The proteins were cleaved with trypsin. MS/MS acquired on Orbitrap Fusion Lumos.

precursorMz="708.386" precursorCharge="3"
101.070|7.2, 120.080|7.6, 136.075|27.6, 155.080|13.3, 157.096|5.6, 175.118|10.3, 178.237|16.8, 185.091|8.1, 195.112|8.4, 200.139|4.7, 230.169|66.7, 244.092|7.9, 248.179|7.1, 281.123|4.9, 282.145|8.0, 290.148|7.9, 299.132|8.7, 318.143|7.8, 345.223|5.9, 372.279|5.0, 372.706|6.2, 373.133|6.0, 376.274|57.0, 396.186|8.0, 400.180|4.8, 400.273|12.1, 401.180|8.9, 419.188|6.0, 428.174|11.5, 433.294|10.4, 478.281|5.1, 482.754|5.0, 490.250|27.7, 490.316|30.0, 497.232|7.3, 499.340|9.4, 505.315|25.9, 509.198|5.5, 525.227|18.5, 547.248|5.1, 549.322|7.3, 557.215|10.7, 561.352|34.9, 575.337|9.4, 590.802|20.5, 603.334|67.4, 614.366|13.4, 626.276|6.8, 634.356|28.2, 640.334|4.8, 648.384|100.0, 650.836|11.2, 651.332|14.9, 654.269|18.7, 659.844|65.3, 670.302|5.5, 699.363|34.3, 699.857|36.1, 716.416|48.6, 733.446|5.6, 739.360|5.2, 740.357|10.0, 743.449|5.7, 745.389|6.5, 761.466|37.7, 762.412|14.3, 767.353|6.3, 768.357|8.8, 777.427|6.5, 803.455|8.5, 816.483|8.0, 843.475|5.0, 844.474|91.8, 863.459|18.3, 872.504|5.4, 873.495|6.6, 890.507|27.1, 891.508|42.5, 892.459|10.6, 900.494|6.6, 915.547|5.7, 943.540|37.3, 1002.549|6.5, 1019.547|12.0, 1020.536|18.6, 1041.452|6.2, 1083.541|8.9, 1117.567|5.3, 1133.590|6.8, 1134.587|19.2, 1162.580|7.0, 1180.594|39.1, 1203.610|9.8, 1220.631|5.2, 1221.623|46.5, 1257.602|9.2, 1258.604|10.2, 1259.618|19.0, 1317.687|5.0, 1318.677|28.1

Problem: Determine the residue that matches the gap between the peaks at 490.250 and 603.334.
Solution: A difference of 113.084 is observed; it matches leucine or isoleucine (L/I), residue mass 113.084.

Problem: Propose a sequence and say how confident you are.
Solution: {"(tmt)-MEIIQVPGYTQEEK(tmt)": 0.99}

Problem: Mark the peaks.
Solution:
mz,ion
376.274,y1
505.315,y2
634.356,y3
762.412,y4
863.459,y5
1083.541,y7
1180.594,y8
590.802,y8++
640.334,y9++
490.250,b2
603.334,b3
716.416,b4
844.474,b5
943.540,b6
745.389,y4-NH3
372.706,y4-H2O++
1162.580,y8-H2O
575.337,a3
816.483,a5
915.547,a6
318.143,int. PGY
419.188,int. PGYT
547.248,int. PGYTQ
101.070,Q immonium
136.075,Y immonium
230.169,cleaved tag

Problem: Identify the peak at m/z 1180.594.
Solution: m/z 1180.594 is due to y8, that is, the last 8 residues (PGYTQEEK), charge 1+.

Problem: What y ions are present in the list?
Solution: y1, y2, y3, y4, y5, y7, y8 and y9.

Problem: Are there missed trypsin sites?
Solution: Zero.